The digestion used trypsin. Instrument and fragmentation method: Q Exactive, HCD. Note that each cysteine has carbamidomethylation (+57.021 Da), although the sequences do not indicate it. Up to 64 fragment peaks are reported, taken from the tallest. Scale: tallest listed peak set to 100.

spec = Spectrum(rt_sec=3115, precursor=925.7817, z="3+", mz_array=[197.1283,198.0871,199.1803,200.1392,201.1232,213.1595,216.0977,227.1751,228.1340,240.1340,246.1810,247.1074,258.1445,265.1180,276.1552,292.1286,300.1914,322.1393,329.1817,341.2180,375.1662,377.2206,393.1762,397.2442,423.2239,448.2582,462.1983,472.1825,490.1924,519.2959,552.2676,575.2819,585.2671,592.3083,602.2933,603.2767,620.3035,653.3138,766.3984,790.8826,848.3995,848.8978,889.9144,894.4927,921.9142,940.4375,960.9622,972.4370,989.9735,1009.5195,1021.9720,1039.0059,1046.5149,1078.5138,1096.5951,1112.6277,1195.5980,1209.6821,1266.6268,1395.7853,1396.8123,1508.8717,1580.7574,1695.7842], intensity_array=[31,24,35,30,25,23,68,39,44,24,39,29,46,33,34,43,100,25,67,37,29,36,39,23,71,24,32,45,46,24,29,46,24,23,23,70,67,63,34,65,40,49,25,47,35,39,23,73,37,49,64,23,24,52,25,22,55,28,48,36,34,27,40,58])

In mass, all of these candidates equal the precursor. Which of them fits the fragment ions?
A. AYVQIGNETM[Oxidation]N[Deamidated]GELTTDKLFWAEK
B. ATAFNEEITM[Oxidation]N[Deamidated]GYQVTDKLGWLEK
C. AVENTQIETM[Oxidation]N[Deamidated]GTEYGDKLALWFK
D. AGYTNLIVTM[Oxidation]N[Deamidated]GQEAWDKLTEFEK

D

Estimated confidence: very high
Fragment assignments: 276.1552 y2 +EK | 423.2239 y3 +F | 552.2676 y4 +E | 653.3138 y5 +T | 766.3984 y6 +L | 894.4927 y7 +K | 1009.5195 y8 +D | 1195.5980 y9 +W | 1266.6268 y10 +A | 790.8826 y13^2 +GQE | 1695.7842 y14 +N[Deamidated] | 848.3995 y14^2 | 921.9142 y15^2 +M[Oxidation] | 972.4370 y16^2 +T | 1021.9720 y17^2 +V | 1078.5138 y18^2 +I | 292.1286 b3 +AGY | 393.1762 b4 +T | 620.3035 b6 +NL | 258.1445 y2-18 | 889.9144 y15-64^2 | 940.4375 y16-64^2 | 989.9735 y17-64^2 | 1046.5149 y18-64^2 | 375.1662 b4-18 | 490.1924 b5-17 | 602.2933 b6-18 | 603.2767 b6-17 | 592.3083 a6 | 198.0871 internal TN-18 | 199.1803 internal LI-28 | 200.1392 internal NL-28 | 201.1232 internal VT | 213.1595 internal IV | 216.0977 internal TN | 227.1751 internal LI | 228.1340 internal NL | 247.1074 internal YT-18 | 265.1180 internal YT | 322.1393 internal GYT | 329.1817 internal TNL | 341.2180 internal NLI | 848.8978 y14^2 isotope